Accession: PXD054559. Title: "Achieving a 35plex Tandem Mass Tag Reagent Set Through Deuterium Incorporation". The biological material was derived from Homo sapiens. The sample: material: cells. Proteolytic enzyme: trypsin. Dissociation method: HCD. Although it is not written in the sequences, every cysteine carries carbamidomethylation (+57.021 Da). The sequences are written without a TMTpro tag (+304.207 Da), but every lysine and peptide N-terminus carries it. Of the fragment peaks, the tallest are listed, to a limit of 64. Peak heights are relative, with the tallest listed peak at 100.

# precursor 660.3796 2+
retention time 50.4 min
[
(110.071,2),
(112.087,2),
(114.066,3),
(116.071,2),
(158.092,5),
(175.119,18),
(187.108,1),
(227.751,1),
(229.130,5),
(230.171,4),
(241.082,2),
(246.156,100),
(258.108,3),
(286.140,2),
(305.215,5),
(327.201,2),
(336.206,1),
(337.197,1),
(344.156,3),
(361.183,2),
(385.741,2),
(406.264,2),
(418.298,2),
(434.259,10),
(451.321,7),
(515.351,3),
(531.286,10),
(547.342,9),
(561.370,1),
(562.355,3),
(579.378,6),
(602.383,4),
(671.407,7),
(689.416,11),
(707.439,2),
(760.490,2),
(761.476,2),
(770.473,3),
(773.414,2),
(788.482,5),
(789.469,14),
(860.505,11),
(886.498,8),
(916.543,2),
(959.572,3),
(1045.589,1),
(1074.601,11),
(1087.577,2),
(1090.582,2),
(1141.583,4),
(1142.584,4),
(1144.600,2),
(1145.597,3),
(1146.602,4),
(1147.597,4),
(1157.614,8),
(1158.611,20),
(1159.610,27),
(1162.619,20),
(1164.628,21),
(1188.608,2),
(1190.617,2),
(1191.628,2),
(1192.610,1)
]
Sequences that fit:
1. ELLEAVDAR: 0.99
Elemental formula: C51[13C]7H99N13[15N]2O19
Intensity explained: 51%
Bonds covered: 7 of 8
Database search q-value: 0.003
Source protein: Protein PML (PML, P29590)
Position in protein: 296-304
Neutral mass: 1318.745 Da
Residues whose order the peaks leave open: L3-E4
Annotated peaks: {"y2": 246.156, "y1": 175.119, "b4": 789.469, "b5": 860.505, "b7": 1074.601, "y5": 531.286, "b1": 434.259, "b2": 547.342, "y8": 886.498, "y2-NH3": 229.130, "y1-NH3": 158.092, "intact tag": 305.215, "y3-NH3": 344.156, "b6": 959.572, "y3": 361.183, "a1": 406.264, "Imm-R-NH3": 112.087, "a4": 761.476, "int. AVD": 286.140, "y7": 773.414}